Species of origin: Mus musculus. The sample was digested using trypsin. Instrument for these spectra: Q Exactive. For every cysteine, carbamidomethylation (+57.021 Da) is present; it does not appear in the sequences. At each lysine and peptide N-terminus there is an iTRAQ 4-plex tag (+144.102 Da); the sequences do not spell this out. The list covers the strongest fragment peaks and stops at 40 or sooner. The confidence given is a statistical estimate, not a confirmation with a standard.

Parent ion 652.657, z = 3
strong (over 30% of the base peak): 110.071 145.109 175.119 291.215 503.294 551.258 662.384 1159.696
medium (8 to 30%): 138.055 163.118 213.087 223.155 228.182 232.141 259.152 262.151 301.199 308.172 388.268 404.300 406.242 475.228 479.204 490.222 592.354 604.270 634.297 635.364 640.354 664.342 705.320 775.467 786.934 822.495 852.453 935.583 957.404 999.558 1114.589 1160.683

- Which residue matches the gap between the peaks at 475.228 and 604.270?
  The residue matching the gap of 129.042 is glutamate (E), residue mass 129.043.

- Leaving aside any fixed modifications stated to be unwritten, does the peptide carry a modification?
  No modification to report.

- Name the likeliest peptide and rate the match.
  SGGEETHDSHISTIVSR
Assignment confidence: 99%

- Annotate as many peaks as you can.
  175.119 y1; 262.151 y2; 662.384 y6; 775.467 y7; 999.558 y9; 1114.589 y10; 232.141 b1; 475.228 b4; 604.270 b5; 705.320 b6; 957.404 b8; 479.204 b8++; 110.071 H immonium; 145.109 whole tag

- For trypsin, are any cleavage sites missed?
  Missed cleavages: none.

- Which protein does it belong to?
  Golgi associated RAB2 interactor family member 4 (Garin4, B7XG49), residues 252 to 268.

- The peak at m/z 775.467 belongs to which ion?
  Identity of m/z 775.467: y7 - the last 7 residues (ISTIVSR), charge 1+.